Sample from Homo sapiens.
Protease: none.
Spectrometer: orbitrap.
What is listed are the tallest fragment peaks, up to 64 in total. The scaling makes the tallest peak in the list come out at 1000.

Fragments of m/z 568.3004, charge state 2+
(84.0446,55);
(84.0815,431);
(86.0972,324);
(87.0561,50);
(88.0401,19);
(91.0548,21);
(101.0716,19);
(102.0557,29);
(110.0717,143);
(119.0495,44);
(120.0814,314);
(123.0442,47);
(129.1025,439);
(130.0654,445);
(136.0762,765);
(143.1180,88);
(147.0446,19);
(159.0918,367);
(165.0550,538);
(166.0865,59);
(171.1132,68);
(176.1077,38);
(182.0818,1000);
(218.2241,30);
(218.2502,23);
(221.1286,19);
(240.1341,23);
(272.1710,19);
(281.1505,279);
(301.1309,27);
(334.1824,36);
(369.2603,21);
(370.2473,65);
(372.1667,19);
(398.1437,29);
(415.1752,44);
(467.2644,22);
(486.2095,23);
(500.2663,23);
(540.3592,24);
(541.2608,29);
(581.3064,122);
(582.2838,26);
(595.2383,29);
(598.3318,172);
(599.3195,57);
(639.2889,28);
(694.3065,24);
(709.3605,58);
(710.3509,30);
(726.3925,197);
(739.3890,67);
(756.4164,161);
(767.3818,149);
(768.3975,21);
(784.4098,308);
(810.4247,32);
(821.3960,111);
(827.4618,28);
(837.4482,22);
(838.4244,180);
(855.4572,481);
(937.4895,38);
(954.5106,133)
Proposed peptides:
1. KQLNNWAVY, probability 99%
Mods: none
Formula: C53H78N14O14
Mass error: +3.6 ppm
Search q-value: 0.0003
Protein match: Structural maintenance of chromosomes flexible hinge domain-containing protein 1 (SMCHD1, A6NHR9)
Location: 192-200
Species: Homo sapiens
Neutral mass: 1134.586 Da
Peak assignments: 182.0818 = y(1), 281.1505 = y(2), 370.2473 = b(3), 598.3318 = b(5), 784.4098 = b(6), 855.4572 = b(7), 954.5106 = b(8), 240.1341 = b(2)-17, 467.2644 = b(4)-17, 581.3064 = b(5)-17, 767.3818 = b(6)-17, 837.4482 = b(7)-18, 838.4244 = b(7)-17, 937.4895 = b(8)-17, 756.4164 = a(6), 143.1180 = internal AV-28, 171.1132 = internal AV, 301.1309 = internal NW, 372.1667 = internal NWA, 415.1752 = internal NNW, 486.2095 = internal NNWA, 84.0446 = immonium Q-17, 84.0815 = immonium K-17, 86.0972 = immonium L/I, 87.0561 = immonium N, 101.0716 = immonium Q, 136.0762 = immonium Y, 159.0918 = immonium W